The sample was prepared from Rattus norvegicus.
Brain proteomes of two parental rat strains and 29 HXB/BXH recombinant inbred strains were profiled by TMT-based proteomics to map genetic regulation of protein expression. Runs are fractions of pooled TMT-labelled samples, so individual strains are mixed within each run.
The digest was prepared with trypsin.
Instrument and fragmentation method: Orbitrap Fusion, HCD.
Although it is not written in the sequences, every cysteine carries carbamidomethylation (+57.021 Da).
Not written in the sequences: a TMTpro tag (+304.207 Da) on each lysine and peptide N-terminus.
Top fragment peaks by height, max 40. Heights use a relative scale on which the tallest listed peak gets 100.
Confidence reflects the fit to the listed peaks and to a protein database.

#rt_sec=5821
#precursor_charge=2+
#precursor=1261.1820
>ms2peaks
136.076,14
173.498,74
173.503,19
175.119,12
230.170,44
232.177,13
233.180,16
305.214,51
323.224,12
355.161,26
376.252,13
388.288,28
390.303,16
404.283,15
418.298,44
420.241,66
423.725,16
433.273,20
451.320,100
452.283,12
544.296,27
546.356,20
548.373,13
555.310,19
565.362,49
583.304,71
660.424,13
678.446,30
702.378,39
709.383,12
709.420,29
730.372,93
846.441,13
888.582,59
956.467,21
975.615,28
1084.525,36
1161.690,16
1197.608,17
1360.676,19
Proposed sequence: DYFPEQIYWSPLLNK
Assignment confidence: very high
Lower-ranked matches: -
Calculated monoisotopic mass: 2520.3550 Da
Precursor error: -2.2 ppm
Intensity explained: 61%
Backbone bonds with an ion: 12 of 14
Neutral mass: 2520.349 Da
Order taken from the database: P4-E5, P11-L12
What each peak is:
136.076  Imm-Y
305.214  whole tag
355.161  internal PEQ
420.241  b1
451.320  y1
555.310  a2
565.362  y2
583.304  b2
678.446  y3
702.378  a3
730.372  b3
888.582  y5
956.467  b5
975.615  y6
1084.525  b6
1161.690  y7
1197.608  b7
1360.676  b8